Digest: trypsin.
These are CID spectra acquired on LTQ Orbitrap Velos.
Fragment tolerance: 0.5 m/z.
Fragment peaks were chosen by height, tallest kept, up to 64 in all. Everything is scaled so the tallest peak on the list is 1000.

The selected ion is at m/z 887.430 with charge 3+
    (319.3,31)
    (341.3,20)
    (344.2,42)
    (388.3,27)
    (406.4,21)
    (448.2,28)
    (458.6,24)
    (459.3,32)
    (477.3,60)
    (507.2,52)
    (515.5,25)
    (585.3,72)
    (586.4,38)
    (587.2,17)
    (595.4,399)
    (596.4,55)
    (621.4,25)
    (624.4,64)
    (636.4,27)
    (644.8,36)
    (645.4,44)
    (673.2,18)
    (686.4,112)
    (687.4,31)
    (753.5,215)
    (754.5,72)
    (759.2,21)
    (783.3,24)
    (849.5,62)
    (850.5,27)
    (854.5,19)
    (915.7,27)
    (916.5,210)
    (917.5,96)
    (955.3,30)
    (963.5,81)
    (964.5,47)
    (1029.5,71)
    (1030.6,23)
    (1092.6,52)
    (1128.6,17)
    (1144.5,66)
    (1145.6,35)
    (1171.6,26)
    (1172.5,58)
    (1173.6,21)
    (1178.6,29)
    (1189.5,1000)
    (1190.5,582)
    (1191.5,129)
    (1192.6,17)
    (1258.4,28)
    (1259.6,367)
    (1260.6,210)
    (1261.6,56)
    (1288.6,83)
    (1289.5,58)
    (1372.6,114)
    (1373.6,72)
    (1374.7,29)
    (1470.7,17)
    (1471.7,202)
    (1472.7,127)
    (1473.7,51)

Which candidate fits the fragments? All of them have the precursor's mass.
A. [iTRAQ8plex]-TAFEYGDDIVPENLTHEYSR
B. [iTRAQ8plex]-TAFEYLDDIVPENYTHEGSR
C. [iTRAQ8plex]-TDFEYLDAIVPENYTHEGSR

It is B, [iTRAQ8plex]-TAFEYLDDIVPENYTHEGSR. Count of matched b and y ions: 7 for A, 23 for B and 18 for C.

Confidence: 0.99
Fragment matches:
* 319.3 = y3
* 406.4 = b1
* 448.2 = y4
* 459.3 = b2-H2O
* 477.3 = b2
* 585.3 = y5
* 595.4 = y10^2
* 624.4 = b3
* 644.8 = y11^2
* 686.4 = y6
* 687.4 = y6 isotope
* 753.5 = b4
* 754.5 = b4 isotope
* 916.5 = b5
* 917.5 = b5 isotope
* 963.5 = y8
* 964.5 = y8 isotope
* 1144.5 = b7
* 1145.6 = b7 isotope
* 1172.5 = y10-NH3
* 1173.6 = y10-NH3 isotope
* 1189.5 = y10
* 1190.5 = y10 isotope
* 1259.6 = b8
* 1260.6 = b8 isotope
* 1288.6 = y11
* 1289.5 = y11 isotope
* 1372.6 = b9
* 1373.6 = b9 isotope
* 1471.7 = b10
* 1472.7 = b10 isotope